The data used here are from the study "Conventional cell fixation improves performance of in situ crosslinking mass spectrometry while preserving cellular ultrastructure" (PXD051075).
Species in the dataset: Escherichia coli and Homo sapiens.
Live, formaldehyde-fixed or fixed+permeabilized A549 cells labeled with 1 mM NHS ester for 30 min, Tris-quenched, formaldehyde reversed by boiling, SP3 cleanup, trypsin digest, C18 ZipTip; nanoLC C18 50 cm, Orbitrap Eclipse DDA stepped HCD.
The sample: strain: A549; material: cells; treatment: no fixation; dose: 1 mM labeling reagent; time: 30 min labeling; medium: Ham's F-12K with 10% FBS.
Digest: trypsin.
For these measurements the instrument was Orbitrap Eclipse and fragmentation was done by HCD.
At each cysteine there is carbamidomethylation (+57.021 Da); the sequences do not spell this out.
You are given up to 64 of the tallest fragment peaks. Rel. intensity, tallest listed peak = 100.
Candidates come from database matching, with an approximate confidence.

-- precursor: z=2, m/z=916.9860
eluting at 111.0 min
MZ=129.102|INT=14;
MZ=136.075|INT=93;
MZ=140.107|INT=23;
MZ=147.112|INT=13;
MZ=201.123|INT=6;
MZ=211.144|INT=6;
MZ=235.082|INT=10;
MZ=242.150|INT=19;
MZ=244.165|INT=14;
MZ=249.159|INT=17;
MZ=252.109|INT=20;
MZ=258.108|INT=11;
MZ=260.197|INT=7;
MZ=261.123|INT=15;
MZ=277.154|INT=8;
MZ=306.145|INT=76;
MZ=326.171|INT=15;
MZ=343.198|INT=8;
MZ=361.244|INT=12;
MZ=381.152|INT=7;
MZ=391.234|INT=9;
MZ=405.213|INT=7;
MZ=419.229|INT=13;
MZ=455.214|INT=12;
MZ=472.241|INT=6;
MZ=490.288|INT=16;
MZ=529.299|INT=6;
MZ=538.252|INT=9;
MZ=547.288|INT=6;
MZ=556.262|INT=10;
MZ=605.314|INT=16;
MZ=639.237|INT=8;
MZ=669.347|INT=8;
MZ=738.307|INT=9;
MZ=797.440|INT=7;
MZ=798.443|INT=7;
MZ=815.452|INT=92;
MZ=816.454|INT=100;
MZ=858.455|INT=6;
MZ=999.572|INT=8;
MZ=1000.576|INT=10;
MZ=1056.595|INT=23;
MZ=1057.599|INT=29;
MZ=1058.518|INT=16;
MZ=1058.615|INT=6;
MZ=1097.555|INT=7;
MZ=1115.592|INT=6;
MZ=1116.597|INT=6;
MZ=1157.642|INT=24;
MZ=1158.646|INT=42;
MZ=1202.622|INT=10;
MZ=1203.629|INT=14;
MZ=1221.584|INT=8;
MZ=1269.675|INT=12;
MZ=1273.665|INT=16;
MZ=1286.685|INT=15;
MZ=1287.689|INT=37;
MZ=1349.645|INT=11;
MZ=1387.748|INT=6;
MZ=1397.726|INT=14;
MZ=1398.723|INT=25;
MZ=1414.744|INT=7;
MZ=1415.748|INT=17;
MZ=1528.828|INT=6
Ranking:
#1 AAYLQETGK[Propionyl]PLDETLK (90%)
PTMs: propionylation on K9
Elemental formula: C82H133N19O28
Monoisotopic mass: 1831.9567 Da
Share of listed intensity explained: 57%
Protein match: Annexin A1 (ANXA1, P04083)
Taxon: Homo sapiens
Observed mass: 1831.957 Da
Residues whose order the peaks leave open: A1-Y3, P10-L11
Annotation:
- y1-18, 129.102
- immonium Y, 136.075
- y1, 147.112
- internal PL, 211.144
- internal LQ, 242.150
- internal YL-28, 249.159
- internal QE, 258.108
- y2, 260.197
- internal YL, 277.154
- b3, 306.145
- internal PLD, 326.171
- internal TGK[Propionyl], 343.198
- y3, 361.244
- a4, 391.234
- internal YLQ, 405.213
- b4, 419.229
- internal PLDE, 455.214
- internal LQET, 472.241
- y4, 490.288
- b5, 547.288
- internal PLDET, 556.262
- y5, 605.314
- internal PLDETL, 669.347
- y7-18, 797.440
- y7-18 M+1, 798.443
- y7, 815.452
- y8, 999.572
- y9, 1056.595
- y9 M+1, 1057.599
- b10-18, 1097.555
- y10, 1157.642
- y11, 1286.685
- y12-17, 1397.726
- y12, 1414.744